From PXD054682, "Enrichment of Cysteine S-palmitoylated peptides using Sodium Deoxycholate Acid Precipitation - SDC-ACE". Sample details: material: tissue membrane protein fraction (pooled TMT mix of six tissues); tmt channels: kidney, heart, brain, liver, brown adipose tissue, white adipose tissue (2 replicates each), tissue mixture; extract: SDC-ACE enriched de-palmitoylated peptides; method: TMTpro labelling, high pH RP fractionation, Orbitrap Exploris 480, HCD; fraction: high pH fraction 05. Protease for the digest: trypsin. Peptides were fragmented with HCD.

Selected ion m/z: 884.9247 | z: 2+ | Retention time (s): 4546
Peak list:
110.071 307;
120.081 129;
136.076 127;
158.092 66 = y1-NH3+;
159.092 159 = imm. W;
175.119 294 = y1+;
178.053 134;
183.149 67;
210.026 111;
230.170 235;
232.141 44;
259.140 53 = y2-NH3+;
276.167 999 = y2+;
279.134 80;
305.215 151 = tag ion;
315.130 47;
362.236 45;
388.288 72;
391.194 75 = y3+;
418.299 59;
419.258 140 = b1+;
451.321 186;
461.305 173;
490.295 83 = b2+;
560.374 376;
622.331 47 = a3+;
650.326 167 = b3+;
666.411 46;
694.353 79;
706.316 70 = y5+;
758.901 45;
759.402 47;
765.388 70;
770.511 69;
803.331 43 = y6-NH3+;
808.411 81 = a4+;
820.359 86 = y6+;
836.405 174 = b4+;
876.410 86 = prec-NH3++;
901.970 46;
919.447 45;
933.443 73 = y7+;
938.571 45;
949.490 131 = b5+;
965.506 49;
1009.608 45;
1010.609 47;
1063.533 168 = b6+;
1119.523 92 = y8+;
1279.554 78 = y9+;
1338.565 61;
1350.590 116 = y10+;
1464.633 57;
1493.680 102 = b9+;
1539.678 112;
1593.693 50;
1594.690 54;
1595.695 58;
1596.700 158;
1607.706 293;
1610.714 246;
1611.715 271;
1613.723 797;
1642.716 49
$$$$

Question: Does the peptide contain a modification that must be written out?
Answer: Yes. Modification(s): a TMTpro tag on the N-terminus and carbamidomethylation on C3.

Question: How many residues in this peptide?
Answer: 11 residues.

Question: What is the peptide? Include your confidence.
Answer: [TMTpro]-NAC[Carbamidomethyl]WLNWEDTR - 99%